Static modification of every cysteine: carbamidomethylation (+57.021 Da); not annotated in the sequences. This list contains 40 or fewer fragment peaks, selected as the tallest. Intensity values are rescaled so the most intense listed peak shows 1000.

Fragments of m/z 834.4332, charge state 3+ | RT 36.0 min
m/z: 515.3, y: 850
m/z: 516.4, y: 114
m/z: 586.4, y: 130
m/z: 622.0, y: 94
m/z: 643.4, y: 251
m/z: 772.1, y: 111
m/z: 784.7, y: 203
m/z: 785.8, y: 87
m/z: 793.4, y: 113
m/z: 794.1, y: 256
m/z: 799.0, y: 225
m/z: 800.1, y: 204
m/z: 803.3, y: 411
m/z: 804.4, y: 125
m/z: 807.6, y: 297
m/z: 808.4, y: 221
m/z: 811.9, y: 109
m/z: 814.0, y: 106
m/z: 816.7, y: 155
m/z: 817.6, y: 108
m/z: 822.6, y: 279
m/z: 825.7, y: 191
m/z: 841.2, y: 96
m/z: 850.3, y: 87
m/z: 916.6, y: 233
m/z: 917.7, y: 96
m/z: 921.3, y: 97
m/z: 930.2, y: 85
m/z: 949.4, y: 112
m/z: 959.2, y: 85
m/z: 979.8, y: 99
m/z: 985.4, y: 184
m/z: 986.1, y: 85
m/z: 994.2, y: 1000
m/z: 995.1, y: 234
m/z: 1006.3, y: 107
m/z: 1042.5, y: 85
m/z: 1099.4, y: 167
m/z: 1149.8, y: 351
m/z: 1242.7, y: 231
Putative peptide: GLGSSAACIVGGLVGANTLCGAPLTGK
Confidence: 90%
Formula: C105H181N31O35S2
Backbone bonds with an ion: 9 of 26
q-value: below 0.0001
Protein: Homoserine kinase (thrB, A0AAC9W3D2)
Protein positions: 87-113
Precursor neutral mass: 2500.278 Da
Order taken from the database: G1-A7, C8-V14, G15-L19, G26-K27
Peaks accounted for:
m/z: 515.3, y: 850, ion: y5
m/z: 516.4, y: 114, ion: y5 M+1
m/z: 586.4, y: 130, ion: y6
m/z: 622.0, y: 94, ion: ?
m/z: 643.4, y: 251, ion: y7
m/z: 772.1, y: 111, ion: ?
m/z: 784.7, y: 203, ion: b18-H2O 2+ or y17-H2O 2+
m/z: 785.8, y: 87, ion: ?
m/z: 793.4, y: 113, ion: b18 2+ or y17 2+
m/z: 794.1, y: 256, ion: ?
m/z: 799.0, y: 225, ion: ?
m/z: 800.1, y: 204, ion: ?
m/z: 803.3, y: 411, ion: y8
m/z: 804.4, y: 125, ion: y8 M+1
m/z: 807.6, y: 297, ion: ?
m/z: 808.4, y: 221, ion: ?
m/z: 811.9, y: 109, ion: ?
m/z: 814.0, y: 106, ion: ?
m/z: 816.7, y: 155, ion: ?
m/z: 817.6, y: 108, ion: ?
m/z: 822.6, y: 279, ion: ?
m/z: 825.7, y: 191, ion: ?
m/z: 841.2, y: 96, ion: b19-H2O 2+
m/z: 850.3, y: 87, ion: b19 2+
m/z: 916.6, y: 233, ion: y9 or b10
m/z: 917.7, y: 96, ion: ?
m/z: 921.3, y: 97, ion: ?
m/z: 930.2, y: 85, ion: b20 2+
m/z: 949.4, y: 112, ion: ?
m/z: 959.2, y: 85, ion: ?
m/z: 979.8, y: 99, ion: y20 2+
m/z: 985.4, y: 184, ion: ?
m/z: 986.1, y: 85, ion: ?
m/z: 994.2, y: 1000, ion: b22 2+
m/z: 995.1, y: 234, ion: ?
m/z: 1006.3, y: 107, ion: ?
m/z: 1042.5, y: 85, ion: b23 2+
m/z: 1099.4, y: 167, ion: b24 2+
m/z: 1149.8, y: 351, ion: b25 2+
m/z: 1242.7, y: 231, ion: b14

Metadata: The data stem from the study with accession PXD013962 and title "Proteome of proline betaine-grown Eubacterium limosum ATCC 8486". The sample was prepared from Eubacterium limosum. The sample: strain: ATCC 8486; material: cells; medium: defined medium with 50 mM proline betaine; treatment: growth substrate proline betaine. Enzyme used for proteolysis: trypsin. The spectra were recorded on Orbitrap Fusion. MS2 resolution: low (0.5 m/z tolerance).